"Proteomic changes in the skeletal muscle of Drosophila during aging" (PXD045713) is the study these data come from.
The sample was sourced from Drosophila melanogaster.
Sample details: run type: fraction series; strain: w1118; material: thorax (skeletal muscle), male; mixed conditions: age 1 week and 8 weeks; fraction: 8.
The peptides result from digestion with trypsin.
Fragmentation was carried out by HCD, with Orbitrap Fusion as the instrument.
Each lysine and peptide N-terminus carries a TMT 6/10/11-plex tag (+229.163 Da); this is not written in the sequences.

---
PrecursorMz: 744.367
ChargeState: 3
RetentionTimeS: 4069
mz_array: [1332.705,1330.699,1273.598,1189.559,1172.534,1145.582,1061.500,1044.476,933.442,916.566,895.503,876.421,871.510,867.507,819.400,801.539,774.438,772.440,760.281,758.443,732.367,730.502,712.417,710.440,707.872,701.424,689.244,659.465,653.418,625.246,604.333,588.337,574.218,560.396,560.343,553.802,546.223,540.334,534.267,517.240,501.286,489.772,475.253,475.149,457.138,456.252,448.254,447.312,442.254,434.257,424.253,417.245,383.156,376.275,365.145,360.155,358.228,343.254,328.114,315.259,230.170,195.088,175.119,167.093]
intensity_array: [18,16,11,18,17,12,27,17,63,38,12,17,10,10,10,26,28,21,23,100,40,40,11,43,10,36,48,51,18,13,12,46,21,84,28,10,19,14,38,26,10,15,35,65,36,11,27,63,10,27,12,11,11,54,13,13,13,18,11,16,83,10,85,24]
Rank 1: MNILGHM(ox)QQGGSPTPFDR
Probability: 0.99
Modified residues: oxidation on M7
Chemical formula: C92[13C]4H152N27[15N]O29S2
Cleavages seen: 13 of 17
Marked peaks: 175.119: y1 +R, 534.267: y4 +PFD, 732.367: y6 +PT, 819.400: y7 +S, 876.421: y8 +G, 933.442: y9 +G, 1061.500: y10 +Q, 1189.559: y11 +Q, 475.253: b2 +MN, 588.337: b3 +I, 701.424: b4 +L, 758.443: b5 +G, 895.503: b6 +H, 448.254: b6^2, 517.240: y4-NH3, 1044.476: y10-NH3, 1172.534: y11-NH3, 560.343: a3, 867.507: a6, 360.155: int(PFD), 230.170: intact tag